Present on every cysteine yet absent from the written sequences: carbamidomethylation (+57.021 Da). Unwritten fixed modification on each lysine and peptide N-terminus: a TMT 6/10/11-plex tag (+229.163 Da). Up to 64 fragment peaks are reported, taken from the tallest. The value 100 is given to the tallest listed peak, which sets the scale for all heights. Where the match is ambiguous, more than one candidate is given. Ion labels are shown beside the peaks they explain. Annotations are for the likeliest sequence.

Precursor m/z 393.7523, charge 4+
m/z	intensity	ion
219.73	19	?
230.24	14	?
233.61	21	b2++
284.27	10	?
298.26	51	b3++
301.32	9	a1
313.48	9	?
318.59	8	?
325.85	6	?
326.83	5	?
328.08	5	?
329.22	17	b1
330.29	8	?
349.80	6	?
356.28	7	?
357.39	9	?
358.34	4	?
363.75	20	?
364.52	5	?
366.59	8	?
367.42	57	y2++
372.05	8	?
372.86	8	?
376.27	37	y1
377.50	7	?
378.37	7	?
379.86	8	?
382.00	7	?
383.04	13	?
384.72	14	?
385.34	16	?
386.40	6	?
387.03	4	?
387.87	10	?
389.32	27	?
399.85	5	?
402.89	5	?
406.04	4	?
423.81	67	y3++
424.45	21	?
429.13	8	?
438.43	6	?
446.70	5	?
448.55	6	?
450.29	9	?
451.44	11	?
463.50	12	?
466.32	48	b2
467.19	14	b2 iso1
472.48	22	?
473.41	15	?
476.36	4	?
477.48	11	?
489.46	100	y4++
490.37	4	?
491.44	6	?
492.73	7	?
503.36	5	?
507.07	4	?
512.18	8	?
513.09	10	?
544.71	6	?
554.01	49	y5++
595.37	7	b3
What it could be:
  VHEMLKK, almost certain, 99%
Modifications: only the fixed ones | Chemical formula: C63[13C]12H129N14[15N]3O16S | Mass error: -2.3 ppm | Intensity explained: 50% | Bond coverage: 6 of 6 | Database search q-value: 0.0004 | Protein: NudC domain-containing protein 3 (NUDCD3, Q8IVD9) | Location: 327-333

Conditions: The sample was obtained from Homo sapiens. Digestion protease: trypsin. Acquired on Orbitrap Fusion Lumos with CID. Low-resolution MS/MS; allow 0.5 m/z on fragment masses.